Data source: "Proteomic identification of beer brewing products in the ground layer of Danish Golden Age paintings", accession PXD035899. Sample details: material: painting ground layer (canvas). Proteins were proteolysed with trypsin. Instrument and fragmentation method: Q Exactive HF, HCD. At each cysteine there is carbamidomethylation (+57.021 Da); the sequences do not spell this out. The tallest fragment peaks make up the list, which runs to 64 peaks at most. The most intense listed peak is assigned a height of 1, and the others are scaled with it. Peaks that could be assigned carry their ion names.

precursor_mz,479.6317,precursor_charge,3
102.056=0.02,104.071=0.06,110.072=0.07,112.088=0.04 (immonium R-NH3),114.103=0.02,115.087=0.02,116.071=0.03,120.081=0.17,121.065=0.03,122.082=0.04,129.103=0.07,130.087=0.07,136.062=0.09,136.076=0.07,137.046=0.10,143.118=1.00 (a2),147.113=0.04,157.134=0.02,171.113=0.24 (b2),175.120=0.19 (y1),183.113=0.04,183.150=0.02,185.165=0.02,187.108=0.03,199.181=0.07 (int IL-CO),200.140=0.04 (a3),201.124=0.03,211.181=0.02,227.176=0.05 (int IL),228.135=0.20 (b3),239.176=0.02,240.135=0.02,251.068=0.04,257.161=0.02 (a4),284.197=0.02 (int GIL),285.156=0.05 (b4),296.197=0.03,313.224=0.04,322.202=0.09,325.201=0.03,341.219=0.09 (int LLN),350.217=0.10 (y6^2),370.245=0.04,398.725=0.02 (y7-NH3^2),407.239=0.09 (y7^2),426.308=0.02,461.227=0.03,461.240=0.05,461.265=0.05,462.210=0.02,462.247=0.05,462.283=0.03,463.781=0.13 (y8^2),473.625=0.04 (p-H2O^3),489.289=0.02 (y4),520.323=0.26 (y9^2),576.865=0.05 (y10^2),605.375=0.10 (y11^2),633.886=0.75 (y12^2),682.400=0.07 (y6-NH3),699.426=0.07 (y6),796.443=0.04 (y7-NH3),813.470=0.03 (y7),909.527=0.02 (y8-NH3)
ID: GLGGILLNPITGRR [0.99]
Molecular formula: C63H113N21O17 | Calculated mass: 1435.8623 Da | Share of listed intensity explained: 70% | Bond coverage: 9 of 13 | From protein: Fumarate reductase 1 (FRD1, P32614) | Residues: 273-286